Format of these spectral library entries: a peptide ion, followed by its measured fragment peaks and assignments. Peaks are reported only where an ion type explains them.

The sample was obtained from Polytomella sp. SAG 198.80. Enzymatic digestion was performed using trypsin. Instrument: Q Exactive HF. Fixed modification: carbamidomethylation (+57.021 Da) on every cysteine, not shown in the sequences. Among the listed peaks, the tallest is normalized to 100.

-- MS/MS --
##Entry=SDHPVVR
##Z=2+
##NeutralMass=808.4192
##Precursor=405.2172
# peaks
110.072/9 H immonium
169.133/1 int(PV-CO)
175.119/6 y1
197.129/3 int(PV)
235.658/2 y4++
253.093/2 int(DH)
257.161/2 y2-NH3
274.188/2 y2
304.187/4 y5++
322.115/8 b3-H2O
340.125/6 b3
373.256/3 y3
453.281/6 y4-NH3
470.309/100 y4
607.369/8 y5
Conf.: very high, 99%

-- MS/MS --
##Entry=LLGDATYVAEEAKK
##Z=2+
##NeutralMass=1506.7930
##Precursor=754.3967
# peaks
129.102/2 y1-H2O
136.075/2 Y immonium
199.180/9 a2
227.174/4 b2
275.206/1 y2
286.139/2 int(LGD)
329.181/1 int(EAK)
346.243/2 y3
357.176/2 int(LGDA)
435.223/1 int(ATYV)
442.265/1 a5
470.259/1 b5
475.286/5 y4
586.315/1 y5-H2O
604.330/6 y5
641.315/2 y12++
675.366/23 y6
697.854/5 y13++
774.431/23 y7
937.495/29 y8
1038.543/34 y9
1109.580/21 y10
1281.627/100 y12
1394.707/10 y13
Conf.: very high, 99%

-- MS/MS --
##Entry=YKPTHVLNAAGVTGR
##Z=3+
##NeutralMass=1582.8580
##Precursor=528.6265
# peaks
110.072/6 H immonium
136.076/5 Y immonium
158.092/1 y1-NH3
175.119/4 y1
209.140/2 int(HV-CO)
237.134/2 int(HV)
239.114/2 int(TH)
292.165/2 b2
316.161/2 y3-NH3
318.156/3 int(PTH-H2O)
333.187/5 y3
336.167/6 int(PTH)
338.182/2 int(THV)
432.254/4 y4
435.233/11 int(PTHV)
464.258/2 int(KPTH)
489.278/28 y5
547.809/17 y11++
560.314/28 y6
627.322/10 b5
631.352/19 y7
728.364/6 y8-NH3
745.394/56 y8
858.479/100 y9
957.546/68 y10
Conf.: very high, 98%